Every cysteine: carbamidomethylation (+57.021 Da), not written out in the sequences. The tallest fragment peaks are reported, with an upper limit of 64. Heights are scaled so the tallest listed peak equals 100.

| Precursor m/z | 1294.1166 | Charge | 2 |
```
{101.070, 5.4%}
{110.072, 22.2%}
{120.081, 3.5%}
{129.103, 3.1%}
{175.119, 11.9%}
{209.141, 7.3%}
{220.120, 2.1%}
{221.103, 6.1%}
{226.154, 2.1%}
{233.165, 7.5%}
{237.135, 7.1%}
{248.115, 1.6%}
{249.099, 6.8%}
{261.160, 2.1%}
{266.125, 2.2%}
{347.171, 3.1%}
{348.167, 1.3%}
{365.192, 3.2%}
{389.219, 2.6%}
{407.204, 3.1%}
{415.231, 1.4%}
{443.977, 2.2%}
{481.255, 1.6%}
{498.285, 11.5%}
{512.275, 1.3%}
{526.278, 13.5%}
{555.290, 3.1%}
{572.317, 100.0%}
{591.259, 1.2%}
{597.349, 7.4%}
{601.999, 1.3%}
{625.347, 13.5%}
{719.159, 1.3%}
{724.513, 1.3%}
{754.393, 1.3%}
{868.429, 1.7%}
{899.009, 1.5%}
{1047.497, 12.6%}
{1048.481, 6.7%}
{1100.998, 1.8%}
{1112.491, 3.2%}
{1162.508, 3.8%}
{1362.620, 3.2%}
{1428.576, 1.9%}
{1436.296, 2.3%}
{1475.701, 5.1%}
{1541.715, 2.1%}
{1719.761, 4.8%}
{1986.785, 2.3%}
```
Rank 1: FIQHVQDEDLTVDGAMTDPKGDR
ID confidence: 99%
PTMs: none; Precursor error: +6.4 ppm; Intensity explained: 85%; Bonds covered: 12 of 22; Source protein: 4-hydroxybutyryl-CoA dehydratase/vinylacetyl-CoA-Delta-isomerase (HMPREF9195_01869, A0AA87NQI7); Residues the ladder does not order: F1-I2, Q6-D7, E8-D9, T11-V12, G14-D18, P19-K20, G21-D22
Interpreted peaks: imm. Q = 101.070; imm. H = 110.072; imm. F = 120.081; y1 = 175.119; HV-28 internal = 209.141; PK internal = 226.154; a2 = 233.165; HV internal = 237.135; b2 = 261.160; QH internal = 266.125; y3 = 347.171; QHV internal = 365.192; b3 = 389.219; a4 = 498.285; b4 = 526.278; y5-17 = 555.290; y5 = 572.317; a5 = 597.349; b5 = 625.347; b7 = 868.429; y10 = 1047.497; b19-17(2+) = 1048.481; b9 = 1112.491; y11 = 1162.508; y13 = 1362.620; y14 = 1475.701; y16 = 1719.761

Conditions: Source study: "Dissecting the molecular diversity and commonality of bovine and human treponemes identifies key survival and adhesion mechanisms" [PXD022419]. Conditions of this sample: material: cell pellet. For digestion, trypsin was used. These spectra were measured on Q Exactive.